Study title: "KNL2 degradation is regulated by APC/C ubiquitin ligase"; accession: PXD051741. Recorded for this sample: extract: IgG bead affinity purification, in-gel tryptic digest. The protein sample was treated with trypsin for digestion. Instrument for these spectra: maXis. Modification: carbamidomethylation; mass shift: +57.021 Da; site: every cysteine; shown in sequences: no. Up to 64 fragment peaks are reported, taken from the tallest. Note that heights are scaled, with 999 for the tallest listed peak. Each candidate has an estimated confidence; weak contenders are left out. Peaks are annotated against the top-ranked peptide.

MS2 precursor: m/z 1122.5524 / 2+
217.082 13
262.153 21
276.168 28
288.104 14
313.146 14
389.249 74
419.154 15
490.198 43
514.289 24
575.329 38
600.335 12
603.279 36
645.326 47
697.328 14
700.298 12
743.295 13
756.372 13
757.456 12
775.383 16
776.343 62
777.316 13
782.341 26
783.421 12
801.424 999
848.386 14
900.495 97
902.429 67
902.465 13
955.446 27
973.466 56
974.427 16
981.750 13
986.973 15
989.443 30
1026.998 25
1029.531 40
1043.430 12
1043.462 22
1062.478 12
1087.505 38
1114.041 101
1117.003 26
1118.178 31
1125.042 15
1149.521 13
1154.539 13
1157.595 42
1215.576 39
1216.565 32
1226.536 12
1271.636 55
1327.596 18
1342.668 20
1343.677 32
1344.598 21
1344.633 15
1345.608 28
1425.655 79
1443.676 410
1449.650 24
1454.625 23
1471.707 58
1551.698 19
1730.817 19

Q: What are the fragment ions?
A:
276.168 → y2
389.249 → y3
514.289 → b5
575.329 → y4
645.326 → b6
783.421 → y6-H2O
801.424 → y6
900.495 → y7
902.429 → b8
955.446 → b9-H2O
973.466 → b9
986.973 → y16²⁺
1029.531 → y8
1087.505 → b10
1114.041 → precursor-NH3²⁺
1157.595 → y9
1215.576 → b11
1271.636 → y10
1327.596 → b12-NH3
1342.668 → y11
1343.677 → y11 isotope
1344.598 → b12
1345.608 → b12 isotope
1425.655 → b13-H2O
1443.676 → b13
1471.707 → y12
1730.817 → y14

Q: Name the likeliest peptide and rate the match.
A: SLAELMQEANQEVPEWLTR - 99%